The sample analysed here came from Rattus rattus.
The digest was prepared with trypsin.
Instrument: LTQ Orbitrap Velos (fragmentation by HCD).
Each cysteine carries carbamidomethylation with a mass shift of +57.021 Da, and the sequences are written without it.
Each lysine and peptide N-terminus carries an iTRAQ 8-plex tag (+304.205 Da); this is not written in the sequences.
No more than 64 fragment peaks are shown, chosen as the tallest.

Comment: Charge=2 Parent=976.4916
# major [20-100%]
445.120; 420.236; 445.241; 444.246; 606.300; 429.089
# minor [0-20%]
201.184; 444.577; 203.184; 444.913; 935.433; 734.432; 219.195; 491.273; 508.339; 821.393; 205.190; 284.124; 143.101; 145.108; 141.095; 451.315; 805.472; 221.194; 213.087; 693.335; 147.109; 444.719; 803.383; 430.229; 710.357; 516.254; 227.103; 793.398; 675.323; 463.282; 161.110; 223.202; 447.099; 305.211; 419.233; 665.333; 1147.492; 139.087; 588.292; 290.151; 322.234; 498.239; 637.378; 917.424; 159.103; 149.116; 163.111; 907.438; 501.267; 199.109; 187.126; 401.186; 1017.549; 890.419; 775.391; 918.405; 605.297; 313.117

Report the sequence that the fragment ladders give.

The uncharged mass of the precursor at m/z 976.4916 (2+) is 1950.969 Da.

y-ion series, C-terminus onward, starting at 19.018 (water plus a proton):
y1 451.315: +432.297 = K(+304.21)
y2 508.339: +57.024 = G
y3 637.378: +129.039 = E
y4 734.432: +97.054 = P
y5 805.472: +71.040 = A
y7 1017.549: +212.077 = maybe D + P; order not shown
What is left from the last y ion to MH+: 934.43 = a gap (residues unknown)

Reading the b ions from the N-terminus, with a proton (1.007) as the start:
b1 420.236: +419.229 = D with the terminal +304.21
b2 491.273: +71.037 = A
b3 606.300: +115.027 = D
b4 693.335: +87.035 = S
b5 821.393: +128.058 = Q
b6 935.433: +114.040 = N

Putting the steps together: DADSQN<212.077>APEGK. This is not a full sequence.

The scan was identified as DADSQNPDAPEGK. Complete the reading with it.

212.077 = PD (calculated 212.080)
The whole peptide comes to 1950.974 Da, against 1950.969 measured.

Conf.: 99%
Explained peaks:
- 284.124: internal-PDA
- 305.211: intact tag
- 420.236: b1
- 451.315: y1
- 463.282: a2
- 491.273: b2
- 508.339: y2
- 588.292: b3-H2O
- 606.300: b3
- 637.378: y3
- 665.333: y10-NH3²⁺
- 675.323: b4-H2O
- 693.335: b4
- 734.432: y4
- 793.398: a5
- 803.383: b5-H2O
- 805.472: y5
- 821.393: b5
- 907.438: a6
- 917.424: b6-H2O
- 918.405: b6-NH3
- 935.433: b6
- 1017.549: y7